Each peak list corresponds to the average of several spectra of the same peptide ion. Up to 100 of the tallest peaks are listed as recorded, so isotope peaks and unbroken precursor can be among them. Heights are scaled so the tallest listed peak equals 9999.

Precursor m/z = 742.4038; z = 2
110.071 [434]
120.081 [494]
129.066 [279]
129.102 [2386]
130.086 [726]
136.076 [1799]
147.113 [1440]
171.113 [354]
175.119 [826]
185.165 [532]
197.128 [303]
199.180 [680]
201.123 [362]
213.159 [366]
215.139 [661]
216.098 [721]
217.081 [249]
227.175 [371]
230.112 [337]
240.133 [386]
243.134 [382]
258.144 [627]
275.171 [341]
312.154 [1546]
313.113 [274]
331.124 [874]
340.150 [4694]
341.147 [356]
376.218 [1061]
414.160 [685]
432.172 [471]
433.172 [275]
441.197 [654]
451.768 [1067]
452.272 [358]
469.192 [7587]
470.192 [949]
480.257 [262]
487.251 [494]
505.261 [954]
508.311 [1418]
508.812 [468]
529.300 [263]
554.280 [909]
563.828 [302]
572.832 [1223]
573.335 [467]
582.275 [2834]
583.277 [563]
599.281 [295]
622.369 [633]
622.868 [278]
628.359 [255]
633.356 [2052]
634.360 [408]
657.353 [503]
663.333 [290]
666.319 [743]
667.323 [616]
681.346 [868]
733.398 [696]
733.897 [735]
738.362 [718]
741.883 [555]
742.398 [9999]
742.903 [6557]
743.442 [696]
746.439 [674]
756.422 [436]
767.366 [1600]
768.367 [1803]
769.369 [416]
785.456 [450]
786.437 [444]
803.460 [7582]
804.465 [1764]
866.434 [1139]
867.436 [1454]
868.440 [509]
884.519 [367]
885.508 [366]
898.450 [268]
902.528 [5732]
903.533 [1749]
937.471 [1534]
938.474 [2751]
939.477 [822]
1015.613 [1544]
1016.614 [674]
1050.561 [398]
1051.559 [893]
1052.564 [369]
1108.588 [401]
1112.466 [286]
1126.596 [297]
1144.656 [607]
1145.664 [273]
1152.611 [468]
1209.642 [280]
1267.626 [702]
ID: E[-18.0106]EVEIVGIKETQK
Reliability: almost certain
Close rivals: -
Modified residues: cyclisation to pyroglutamate on E1; Calculated monoisotopic mass: 1482.7930 Da; Intensity explained: 73%; Cleavages seen: 11 of 12; Stretches of unproven order: E1-E2
Annotated peaks: y1-H2O = 129.102 | y1-NH3 = 130.086 | y1 = 147.113 | GI internal = 171.113 | IV-CO internal = 185.165 | IV internal = 213.159 | EI-CO internal = 215.139 | TQ internal = 230.112 | EI internal = 243.134 | y2-NH3 = 258.144 | y2 = 275.171 | a3 = 312.154 | b3 = 340.150 | b3 13C = 341.147 | y3 = 376.218 | a4 = 441.197 | y8 2+ = 451.768 | y8 2+ 13C = 452.272 | b4 = 469.192 | b4 13C = 470.192 | y4-H2O = 487.251 | y4 = 505.261 | y9 2+ = 508.311 | y9 2+ 13C = 508.812 | a5 = 554.280 | y10-H2O 2+ = 563.828 | y10 2+ = 572.832 | y10 2+ 13C = 573.335 | b5 = 582.275 | b5 13C = 583.277 | y11 2+ = 622.369 | y11 2+ 13C = 622.868 | y5 = 633.356 | y5 13C = 634.360 | b6-H2O = 663.333 | b6 = 681.346 | parent-H2O 2+ = 733.398 | parent-H2O 2+ 13C = 733.897 | b7 = 738.362 | parent 2+ = 742.398 | parent 2+ 13C = 742.903 | y6 = 746.439 | y7-H2O = 785.456 | y7-NH3 = 786.437 | y7 = 803.460 | y7 13C = 804.465 | y8-H2O = 884.519 | y8-NH3 = 885.508 | y8 = 902.528 | y8 13C = 903.533 | y9 = 1015.613 | y9 13C = 1016.614 | b10 = 1108.588 | y10 = 1144.656 | y10 13C = 1145.664 | b11 = 1209.642

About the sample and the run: Sample from Escherichia coli. Fragmentation type: HCD.